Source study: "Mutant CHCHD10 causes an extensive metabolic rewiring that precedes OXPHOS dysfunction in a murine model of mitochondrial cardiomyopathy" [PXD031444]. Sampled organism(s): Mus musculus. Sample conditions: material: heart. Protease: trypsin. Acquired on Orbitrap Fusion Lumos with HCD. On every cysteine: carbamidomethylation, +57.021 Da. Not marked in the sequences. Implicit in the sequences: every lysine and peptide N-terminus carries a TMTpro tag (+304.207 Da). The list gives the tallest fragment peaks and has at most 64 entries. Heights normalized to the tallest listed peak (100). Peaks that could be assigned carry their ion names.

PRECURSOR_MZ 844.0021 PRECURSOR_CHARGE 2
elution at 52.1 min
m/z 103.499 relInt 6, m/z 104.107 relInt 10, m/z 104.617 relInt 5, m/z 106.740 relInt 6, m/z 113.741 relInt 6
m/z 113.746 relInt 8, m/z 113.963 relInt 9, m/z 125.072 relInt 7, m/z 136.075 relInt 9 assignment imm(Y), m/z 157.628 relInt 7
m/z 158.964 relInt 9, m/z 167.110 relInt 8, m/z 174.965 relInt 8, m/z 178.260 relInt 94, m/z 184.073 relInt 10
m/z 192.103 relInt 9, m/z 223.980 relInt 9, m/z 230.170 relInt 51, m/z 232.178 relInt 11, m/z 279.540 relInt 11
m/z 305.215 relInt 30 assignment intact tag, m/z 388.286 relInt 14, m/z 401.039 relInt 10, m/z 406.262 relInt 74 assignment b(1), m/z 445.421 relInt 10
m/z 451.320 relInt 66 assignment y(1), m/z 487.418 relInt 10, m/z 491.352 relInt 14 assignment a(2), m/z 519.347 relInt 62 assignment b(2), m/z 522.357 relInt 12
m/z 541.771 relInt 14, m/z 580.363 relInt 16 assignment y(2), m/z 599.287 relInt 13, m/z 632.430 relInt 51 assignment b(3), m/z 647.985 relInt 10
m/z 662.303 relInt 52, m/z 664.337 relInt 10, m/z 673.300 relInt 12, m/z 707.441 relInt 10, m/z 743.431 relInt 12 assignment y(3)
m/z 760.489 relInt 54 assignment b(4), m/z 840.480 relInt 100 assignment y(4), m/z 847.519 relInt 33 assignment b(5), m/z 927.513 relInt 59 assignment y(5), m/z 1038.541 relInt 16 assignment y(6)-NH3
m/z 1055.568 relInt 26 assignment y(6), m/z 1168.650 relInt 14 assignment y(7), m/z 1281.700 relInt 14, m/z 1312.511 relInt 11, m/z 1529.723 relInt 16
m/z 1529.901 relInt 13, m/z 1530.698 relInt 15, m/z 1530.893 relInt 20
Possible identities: {"TIIQSPYEK": "99%"}
Modifications: only the fixed ones
Calculated monoisotopic mass: 1685.9849 Da
Precursor mass error: +2.8 ppm
Share of listed intensity explained: 53%
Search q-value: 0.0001
Protein: Beta-1-syntrophin (Sntb1, Q99L88)
Protein's organism: Mus musculus